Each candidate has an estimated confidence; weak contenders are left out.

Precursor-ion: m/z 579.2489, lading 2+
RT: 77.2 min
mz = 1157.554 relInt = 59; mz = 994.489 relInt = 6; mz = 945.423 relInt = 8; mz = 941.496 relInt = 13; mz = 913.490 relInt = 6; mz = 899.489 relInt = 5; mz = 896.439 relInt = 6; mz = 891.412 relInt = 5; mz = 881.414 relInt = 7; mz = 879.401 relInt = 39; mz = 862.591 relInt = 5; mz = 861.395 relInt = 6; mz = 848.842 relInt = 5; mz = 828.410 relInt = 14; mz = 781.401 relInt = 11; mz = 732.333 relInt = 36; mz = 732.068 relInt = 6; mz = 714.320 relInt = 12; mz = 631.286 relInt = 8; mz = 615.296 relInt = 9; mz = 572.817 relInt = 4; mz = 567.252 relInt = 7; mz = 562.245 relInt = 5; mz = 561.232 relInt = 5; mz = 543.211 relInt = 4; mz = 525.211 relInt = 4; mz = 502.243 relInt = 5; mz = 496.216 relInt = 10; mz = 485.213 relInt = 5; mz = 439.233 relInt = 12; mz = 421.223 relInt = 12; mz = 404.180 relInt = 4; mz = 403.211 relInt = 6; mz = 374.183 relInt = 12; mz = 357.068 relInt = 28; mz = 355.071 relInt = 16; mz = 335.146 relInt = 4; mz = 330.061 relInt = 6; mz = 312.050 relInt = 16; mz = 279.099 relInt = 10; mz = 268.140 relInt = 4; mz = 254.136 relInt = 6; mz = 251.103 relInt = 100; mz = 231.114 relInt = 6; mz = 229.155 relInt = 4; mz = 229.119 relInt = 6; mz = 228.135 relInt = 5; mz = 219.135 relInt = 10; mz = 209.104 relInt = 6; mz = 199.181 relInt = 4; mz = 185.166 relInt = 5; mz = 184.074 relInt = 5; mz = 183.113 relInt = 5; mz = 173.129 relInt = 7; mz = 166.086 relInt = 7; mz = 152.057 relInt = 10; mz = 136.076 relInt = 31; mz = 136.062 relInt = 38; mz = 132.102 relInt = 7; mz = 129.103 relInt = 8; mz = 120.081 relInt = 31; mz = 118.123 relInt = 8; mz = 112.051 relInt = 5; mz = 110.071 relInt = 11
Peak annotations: y1+ = 166.086, y3+ = 374.183, y4+ = 502.243, y5+ = 631.286, y6+ = 732.333, y7+ = 879.401, b2+ = 279.099, y4-NH3+ = 485.213, y6-H2O+ = 714.320, y7-H2O+ = 861.395, a2+ = 251.103, internal-HA = 209.104, internal-TEQH = 496.216, imm H = 110.071, imm F = 120.081, imm Y = 136.076
Top hit: DYFTEQHAF
How sure: 0.99
Modifications: none; Elemental formula: C54H68N12O17; Calculated monoisotopic mass: 1156.4825 Da; Precursor error: +0.6 ppm; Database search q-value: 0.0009; Source protein: Chondroitin sulfate synthase 2 (CHPF, Q8IZ52); Residues: 395-403; Organism: Homo sapiens; Measured neutral mass: 1156.483 Da; Order not fixed by the main ion series: D1-Y2, H7-A8

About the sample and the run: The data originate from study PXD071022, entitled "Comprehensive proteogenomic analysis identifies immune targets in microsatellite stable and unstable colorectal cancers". The origin of the sample is Homo sapiens. Sample conditions: material: primary tumor tissue (rectum); clinical group: rectum adenocarcinoma; extract: HLA class I peptides (W6/32 immunoprecipitation). Peptides analyzed as is, no protease digest. MS used: Orbitrap Ascend.